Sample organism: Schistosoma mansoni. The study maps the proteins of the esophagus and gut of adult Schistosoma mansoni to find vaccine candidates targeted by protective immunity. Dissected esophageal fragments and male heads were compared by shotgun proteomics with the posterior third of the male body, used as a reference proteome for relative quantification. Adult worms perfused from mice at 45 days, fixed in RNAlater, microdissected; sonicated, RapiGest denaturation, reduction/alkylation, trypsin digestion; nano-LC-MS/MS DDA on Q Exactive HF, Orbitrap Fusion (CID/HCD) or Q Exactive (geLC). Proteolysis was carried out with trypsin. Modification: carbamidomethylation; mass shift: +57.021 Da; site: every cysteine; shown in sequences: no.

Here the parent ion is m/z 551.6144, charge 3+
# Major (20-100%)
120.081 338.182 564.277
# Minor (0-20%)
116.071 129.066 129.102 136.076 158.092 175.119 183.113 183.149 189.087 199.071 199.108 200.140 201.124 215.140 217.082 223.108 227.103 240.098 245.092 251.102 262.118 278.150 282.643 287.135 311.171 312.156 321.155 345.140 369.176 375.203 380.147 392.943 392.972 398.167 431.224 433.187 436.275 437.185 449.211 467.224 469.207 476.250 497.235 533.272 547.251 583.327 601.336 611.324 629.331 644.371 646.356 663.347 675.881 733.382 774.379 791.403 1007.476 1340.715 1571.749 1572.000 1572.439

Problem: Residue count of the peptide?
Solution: Peptide length = 14 residues.

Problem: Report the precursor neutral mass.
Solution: Mass (neutral) 1651.821 Da, computed as (m/z − 1.00728) × 3.

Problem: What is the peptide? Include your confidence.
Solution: FNLTGLSEQVPEYR - high

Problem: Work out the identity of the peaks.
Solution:
175.12 → y1
338.18 → y2
467.22 → y3
564.28 → y4
282.64 → y4 2+
663.35 → y5
791.40 → y6
1007.48 → y8
262.12 → b2
375.20 → b3
476.25 → b4
533.27 → b5
646.36 → b6
733.38 → b7
158.09 → y1-NH3
321.16 → y2-NH3
449.21 → y3-H2O
547.25 → y4-NH3
774.38 → y6-NH3
245.09 → b2-NH3
629.33 → b6-NH3
183.11 → internal-LS-H2O
189.09 → internal-SE-CO
199.07 → internal-SE-H2O
199.11 → internal-PE-CO
201.12 → internal-LS
215.14 → internal-LT
217.08 → internal-SE
227.10 → internal-PE
345.14 → internal-SEQ
120.08 → F immonium
136.08 → Y immonium